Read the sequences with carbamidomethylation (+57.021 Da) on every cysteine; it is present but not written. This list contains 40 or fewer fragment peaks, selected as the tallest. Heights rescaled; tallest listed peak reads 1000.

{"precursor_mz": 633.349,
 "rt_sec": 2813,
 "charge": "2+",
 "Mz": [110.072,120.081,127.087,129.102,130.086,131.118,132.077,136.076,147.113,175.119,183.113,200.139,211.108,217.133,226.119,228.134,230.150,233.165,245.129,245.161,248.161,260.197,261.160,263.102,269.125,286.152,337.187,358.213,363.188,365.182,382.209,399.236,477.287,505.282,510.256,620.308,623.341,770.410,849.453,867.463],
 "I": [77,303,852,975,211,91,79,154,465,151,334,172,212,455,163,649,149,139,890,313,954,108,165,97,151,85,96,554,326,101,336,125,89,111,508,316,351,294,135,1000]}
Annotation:
y1 +K: 147.113
y2 +T: 248.161
y3 +D: 363.188
y4 +F: 510.256
y5 +L: 623.341
y6 +F: 770.410
y7 +P: 867.463
b3 +[+43.0058]-LNK: 399.236
y1-NH3: 130.086
y2-H2O: 230.150
y7-H2O: 849.453
b3-NH3: 382.209
a1: 129.102
PF-CO internal: 217.133
FL-CO internal: 233.165
PF internal: 245.129
FL internal: 261.160
FD internal: 263.102
PFL internal: 358.213
PFLF internal: 505.282
PFLFD internal: 620.308
imm F: 120.081
ID: [+43.0058]-LNKPFLFDTK - probable, 85%; LNK[+43.0058]PFLFDTK - unlikely, 10%
Too few site-determining ions to place the modification firmly.
Chemical formula: C60H92N14O16 | Bonds covered: 7 of 9 | Species: Homo sapiens | Observed mass: 1264.683 Da

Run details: The sample was prepared from Homo sapiens. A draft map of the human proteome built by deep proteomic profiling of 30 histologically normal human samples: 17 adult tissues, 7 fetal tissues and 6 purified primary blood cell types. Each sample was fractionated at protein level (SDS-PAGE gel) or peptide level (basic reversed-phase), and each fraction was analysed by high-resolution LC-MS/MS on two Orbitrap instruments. Recorded for this sample: clinical group: histologically normal; time: adult; material: CD4+ T cells; extract: basic reversed-phase peptide fractionation; method: basic reversed-phase fractionation, LTQ Orbitrap Velos; fraction: 15. Digestion of the proteins employed trypsin. Peptides were fragmented with HCD.